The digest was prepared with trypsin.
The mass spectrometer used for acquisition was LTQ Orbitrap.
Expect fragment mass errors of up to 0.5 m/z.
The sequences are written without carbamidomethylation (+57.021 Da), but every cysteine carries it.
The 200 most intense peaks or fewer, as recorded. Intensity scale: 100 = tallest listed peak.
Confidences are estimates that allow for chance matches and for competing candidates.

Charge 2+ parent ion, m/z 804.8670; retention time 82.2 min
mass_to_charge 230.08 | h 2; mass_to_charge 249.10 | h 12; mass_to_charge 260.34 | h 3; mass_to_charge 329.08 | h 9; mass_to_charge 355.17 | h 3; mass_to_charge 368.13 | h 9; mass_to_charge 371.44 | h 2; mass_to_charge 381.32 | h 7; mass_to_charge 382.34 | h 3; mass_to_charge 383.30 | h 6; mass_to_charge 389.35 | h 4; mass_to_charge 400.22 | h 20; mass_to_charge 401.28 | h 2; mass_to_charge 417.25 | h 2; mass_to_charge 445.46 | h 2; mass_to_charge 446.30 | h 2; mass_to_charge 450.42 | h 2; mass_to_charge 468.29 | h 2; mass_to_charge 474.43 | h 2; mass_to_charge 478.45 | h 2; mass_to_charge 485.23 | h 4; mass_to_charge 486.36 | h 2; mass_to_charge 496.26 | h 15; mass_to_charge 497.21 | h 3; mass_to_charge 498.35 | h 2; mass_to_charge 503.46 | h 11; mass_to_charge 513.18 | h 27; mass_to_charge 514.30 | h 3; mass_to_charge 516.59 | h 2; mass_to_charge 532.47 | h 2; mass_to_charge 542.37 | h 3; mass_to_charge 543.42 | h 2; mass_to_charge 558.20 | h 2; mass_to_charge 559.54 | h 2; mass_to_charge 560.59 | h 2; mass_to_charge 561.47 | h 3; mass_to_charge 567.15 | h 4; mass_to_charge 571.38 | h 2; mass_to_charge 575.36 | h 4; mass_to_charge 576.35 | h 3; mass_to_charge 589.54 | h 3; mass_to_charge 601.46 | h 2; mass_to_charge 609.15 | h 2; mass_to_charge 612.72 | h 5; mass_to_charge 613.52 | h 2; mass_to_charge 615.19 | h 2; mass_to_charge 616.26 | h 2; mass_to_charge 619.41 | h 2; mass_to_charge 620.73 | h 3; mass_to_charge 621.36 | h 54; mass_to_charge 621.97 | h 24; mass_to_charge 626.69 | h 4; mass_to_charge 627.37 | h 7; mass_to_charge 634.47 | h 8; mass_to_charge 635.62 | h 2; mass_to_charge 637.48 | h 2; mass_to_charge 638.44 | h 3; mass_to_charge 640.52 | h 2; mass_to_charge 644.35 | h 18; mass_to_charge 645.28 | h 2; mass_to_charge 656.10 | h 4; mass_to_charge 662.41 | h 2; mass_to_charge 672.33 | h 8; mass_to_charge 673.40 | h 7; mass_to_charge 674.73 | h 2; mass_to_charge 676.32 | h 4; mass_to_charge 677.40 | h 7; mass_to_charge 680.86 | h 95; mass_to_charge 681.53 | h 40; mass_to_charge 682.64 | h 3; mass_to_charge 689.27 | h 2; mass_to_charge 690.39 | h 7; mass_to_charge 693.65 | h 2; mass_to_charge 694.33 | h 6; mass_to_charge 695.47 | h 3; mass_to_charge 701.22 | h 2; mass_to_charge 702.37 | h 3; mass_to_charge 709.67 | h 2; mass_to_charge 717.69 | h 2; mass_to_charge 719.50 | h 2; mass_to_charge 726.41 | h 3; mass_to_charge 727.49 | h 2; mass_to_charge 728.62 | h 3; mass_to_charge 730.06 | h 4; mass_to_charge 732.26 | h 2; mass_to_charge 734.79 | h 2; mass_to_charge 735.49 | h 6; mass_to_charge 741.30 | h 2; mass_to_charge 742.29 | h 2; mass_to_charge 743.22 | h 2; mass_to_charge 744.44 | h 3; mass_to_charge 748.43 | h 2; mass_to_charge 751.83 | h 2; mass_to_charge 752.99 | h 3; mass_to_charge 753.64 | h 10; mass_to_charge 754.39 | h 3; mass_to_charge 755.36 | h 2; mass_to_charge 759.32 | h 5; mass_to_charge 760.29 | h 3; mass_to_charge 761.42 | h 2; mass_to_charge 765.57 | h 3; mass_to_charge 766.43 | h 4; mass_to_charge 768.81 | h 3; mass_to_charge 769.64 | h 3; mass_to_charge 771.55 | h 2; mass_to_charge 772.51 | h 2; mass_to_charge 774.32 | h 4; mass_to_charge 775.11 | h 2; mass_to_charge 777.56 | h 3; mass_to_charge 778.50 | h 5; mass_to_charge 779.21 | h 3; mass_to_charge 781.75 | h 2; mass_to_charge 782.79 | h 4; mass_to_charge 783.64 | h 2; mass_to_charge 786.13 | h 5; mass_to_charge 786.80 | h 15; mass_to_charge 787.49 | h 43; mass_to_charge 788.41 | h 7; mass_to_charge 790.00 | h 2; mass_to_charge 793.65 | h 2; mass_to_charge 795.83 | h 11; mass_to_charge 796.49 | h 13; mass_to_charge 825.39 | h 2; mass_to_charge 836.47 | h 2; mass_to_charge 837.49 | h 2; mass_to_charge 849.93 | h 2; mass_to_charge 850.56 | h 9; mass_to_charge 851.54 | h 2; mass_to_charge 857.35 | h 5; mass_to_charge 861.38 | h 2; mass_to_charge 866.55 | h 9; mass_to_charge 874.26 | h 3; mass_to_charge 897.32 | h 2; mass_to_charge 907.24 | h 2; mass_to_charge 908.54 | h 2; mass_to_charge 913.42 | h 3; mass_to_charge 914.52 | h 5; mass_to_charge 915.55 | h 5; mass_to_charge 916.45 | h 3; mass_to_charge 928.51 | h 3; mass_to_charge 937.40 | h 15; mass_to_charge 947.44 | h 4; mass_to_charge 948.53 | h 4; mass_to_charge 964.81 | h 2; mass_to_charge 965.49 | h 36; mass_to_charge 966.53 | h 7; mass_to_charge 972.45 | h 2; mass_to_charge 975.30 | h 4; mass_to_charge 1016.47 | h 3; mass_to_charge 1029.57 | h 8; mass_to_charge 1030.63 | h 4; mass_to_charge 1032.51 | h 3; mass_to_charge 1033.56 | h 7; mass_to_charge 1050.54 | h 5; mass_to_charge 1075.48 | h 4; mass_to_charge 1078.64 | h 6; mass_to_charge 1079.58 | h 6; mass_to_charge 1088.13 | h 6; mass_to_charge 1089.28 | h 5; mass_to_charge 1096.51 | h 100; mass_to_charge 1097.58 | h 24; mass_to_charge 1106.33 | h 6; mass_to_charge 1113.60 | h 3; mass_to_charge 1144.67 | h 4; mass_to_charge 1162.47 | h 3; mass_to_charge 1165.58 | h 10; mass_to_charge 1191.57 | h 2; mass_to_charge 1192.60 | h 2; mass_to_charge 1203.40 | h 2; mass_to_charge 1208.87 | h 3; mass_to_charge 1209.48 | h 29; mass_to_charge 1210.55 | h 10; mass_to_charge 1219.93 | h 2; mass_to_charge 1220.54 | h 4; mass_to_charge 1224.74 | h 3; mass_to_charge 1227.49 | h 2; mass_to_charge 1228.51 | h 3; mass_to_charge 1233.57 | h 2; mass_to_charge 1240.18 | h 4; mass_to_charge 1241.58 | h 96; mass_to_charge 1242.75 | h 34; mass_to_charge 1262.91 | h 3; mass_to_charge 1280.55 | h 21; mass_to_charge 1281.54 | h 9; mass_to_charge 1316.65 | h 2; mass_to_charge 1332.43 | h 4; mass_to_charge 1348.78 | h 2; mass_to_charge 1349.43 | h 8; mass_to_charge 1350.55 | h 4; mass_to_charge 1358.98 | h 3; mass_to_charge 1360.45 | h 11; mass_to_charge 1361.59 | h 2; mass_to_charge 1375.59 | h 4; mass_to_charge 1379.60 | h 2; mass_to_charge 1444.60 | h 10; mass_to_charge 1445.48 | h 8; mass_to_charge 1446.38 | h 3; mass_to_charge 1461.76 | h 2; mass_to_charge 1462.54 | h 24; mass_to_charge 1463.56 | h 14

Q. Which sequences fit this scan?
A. DNVAIMDDTMNEIK
Reliability: almost certain

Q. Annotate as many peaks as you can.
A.
260.34	y2
329.08	b3
389.35	y3
400.22	b4
401.28	b4+i
496.26	b5-NH3
497.21	b5-NH3+i
503.46	y4
513.18	b5
514.30	b5+i
627.37	b6-NH3
634.47	y5
635.62	y5+i
644.35	b6
645.28	b6+i
681.53	y12-H2O^2
735.49	y6
759.32	b7
795.83	prec-H2O^2
850.56	y7
851.54	y7+i
857.35	b8-NH3
965.49	y8
966.53	y8+i
1096.51	y9
1097.58	y9+i
1209.48	y10
1210.55	y10+i
1220.54	b11
1280.55	y11
1281.54	y11+i
1444.60	b13-H2O
1462.54	b13
1463.56	b13+i

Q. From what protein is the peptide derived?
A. Uncharacterized protein YLR287C (YLR287C, Q05881), residues 184 to 197.

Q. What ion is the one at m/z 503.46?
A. The peak at m/z 503.46 comes from y4, that is, the last 4 residues (NEIK), charge 1+.